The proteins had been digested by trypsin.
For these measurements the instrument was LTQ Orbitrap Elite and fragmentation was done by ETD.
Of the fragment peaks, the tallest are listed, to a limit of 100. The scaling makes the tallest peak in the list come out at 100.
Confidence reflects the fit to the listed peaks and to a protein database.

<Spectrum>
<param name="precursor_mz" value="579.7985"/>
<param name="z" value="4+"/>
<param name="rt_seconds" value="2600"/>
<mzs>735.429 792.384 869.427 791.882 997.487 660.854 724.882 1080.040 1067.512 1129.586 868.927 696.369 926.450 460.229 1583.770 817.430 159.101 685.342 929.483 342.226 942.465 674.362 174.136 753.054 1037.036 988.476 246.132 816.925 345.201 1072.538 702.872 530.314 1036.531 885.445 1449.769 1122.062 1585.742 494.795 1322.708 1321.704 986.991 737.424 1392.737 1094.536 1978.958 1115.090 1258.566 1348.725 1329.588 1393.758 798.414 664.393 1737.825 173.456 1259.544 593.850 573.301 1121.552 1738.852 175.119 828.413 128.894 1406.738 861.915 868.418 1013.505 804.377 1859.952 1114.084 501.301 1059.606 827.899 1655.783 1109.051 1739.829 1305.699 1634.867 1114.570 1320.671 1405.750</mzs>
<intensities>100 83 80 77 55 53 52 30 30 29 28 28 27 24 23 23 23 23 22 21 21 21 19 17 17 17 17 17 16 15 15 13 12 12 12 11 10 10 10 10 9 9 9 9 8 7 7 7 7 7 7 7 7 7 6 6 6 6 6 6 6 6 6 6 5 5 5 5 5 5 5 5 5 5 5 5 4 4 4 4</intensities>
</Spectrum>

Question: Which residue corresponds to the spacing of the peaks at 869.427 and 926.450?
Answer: A gap of 57.023 fits glycine (G), residue mass 57.021.

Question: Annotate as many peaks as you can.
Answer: 175.119 is y1 +R; 573.301 is y5; 798.414 is y7 +PQ; 885.445 is y8 +S; 942.465 is y9 +G; 1013.505 is y10 +A; 159.101 is z1 +R; 246.132 is z2 +S; 345.201 is z3 +V; 460.229 is z4 +D; 685.342 is z6 +QP; 869.427 is z8 +SP; 926.450 is z9 +G; 997.487 is z10 +A; 1258.566 is z12 +TC(cam); 791.882 is z15(2+) +RPA; 988.476 is z19(2+); 1072.538 is z21(2+) +AP; 174.136 is c1 +R; 342.226 is c3 +AP; 664.393 is c6 +QPP; 735.429 is c7 +A; 494.795 is c9(2+) +RP; 530.314 is c10(2+) +A; 660.854 is c12(2+) +TC(cam); 696.369 is c13(2+) +A; 724.882 is c14(2+) +G; 816.925 is c16(2+) +SP; 929.483 is c18(2+) +QP; 986.991 is c19(2+) +D; 1036.531 is c20(2+) +V; 1080.040 is c21(2+) +S; 1583.770 is z15+1; 792.384 is z15(2+) isotope; 817.430 is c16(2+) isotope; 1037.036 is c20(2+) isotope

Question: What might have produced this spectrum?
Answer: RAPQPPARPATC(cam)AGSPQPDVSR (high)

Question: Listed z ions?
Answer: z1, z2, z3, z4, z6, z8, z9, z10, z12, z15, z19 and z21.

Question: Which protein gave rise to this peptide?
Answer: Glutamate receptor ionotropic, NMDA 2C (Grin2c, Q01098), residues 966 to 987.